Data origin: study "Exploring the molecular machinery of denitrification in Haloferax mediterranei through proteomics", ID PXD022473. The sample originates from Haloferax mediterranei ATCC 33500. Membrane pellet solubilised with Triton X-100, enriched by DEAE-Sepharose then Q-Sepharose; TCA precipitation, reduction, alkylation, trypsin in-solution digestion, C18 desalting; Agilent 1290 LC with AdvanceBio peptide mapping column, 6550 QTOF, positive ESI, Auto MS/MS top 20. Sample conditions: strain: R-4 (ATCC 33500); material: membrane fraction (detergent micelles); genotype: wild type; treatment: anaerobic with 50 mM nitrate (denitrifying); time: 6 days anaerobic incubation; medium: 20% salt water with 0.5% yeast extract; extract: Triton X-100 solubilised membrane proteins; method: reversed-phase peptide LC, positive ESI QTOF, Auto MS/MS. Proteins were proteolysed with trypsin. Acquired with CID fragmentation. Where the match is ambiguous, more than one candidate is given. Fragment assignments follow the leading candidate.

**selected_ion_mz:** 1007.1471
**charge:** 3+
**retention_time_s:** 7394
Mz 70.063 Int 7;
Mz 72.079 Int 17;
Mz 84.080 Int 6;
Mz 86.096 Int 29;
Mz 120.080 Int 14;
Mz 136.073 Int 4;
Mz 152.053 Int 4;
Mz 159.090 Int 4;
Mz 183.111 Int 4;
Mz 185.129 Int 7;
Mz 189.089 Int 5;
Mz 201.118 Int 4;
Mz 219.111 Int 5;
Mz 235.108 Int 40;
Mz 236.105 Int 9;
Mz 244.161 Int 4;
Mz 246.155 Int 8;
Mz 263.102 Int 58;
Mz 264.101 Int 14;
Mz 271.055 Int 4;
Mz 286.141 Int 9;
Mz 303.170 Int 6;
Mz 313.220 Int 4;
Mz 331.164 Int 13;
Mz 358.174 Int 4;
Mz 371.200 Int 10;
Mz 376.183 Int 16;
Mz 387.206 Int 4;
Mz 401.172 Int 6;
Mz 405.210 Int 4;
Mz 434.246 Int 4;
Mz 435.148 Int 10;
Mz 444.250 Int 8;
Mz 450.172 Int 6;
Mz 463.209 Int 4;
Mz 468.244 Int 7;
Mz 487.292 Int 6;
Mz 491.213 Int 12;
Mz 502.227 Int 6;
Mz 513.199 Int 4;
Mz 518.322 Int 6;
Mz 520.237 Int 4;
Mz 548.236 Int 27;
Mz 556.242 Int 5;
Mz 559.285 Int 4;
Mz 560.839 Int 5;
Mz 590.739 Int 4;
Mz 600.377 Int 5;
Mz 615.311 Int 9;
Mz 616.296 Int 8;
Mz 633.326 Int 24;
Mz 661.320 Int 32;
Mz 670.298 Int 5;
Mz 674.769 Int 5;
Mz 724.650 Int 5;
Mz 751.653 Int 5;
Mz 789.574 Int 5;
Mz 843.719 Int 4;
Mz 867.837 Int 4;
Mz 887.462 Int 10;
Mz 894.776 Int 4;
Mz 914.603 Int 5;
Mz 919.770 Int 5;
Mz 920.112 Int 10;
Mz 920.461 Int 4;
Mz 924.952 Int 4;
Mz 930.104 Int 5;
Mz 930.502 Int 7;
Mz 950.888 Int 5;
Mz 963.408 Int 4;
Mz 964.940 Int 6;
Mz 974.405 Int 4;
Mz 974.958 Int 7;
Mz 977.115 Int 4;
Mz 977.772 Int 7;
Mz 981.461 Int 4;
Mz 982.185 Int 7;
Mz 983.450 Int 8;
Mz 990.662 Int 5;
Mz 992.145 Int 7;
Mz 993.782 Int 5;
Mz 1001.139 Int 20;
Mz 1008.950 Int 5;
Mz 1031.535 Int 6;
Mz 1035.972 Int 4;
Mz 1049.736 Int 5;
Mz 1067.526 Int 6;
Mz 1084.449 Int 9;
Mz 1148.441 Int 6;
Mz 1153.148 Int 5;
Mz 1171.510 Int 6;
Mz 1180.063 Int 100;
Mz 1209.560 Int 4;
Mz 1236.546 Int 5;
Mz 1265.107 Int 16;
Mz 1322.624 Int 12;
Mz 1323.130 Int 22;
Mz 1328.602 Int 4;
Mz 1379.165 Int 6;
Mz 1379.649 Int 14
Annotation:
246.155	y(2) +AR
487.292	y(4) +LQ
600.377	y(5) +I
930.502	y(8) +SNE
1031.535	y(9) +T
974.958	y(16)^2
1180.063	y(20)^2
1265.107	y(22)^2 +GL
1322.624	y(23)^2 +D
1379.165	y(24)^2 +L
263.102	b(2) +DF
376.183	b(3) +L
491.213	b(4) +D
548.236	b(5) +G
661.320	b(6) +L
358.174	b(3)-H2O
235.108	a(2)
520.237	a(5)
1001.139	prec-H2O^3
185.129	internal AL
286.141	internal LDG
70.063	P immonium
86.096	L/I immonium
120.080	F immonium
136.073	Y immonium
1323.130	y(23)^2 iso1
Peptide: DFLDGLPEALEEYHDMITSNEILQAR (0.90)
Chemical formula: C132H203N33O46S | Monoisotopic mass: 3018.4281 Da | Intensity explained: 51% | Source protein: NADH dehydrogenase, subunit CD (Ubiquinone) (nuoCD, I3R386) | Protein positions: 359-384 | Protein's organism: Haloferax mediterranei | Observed mass: 3018.419 Da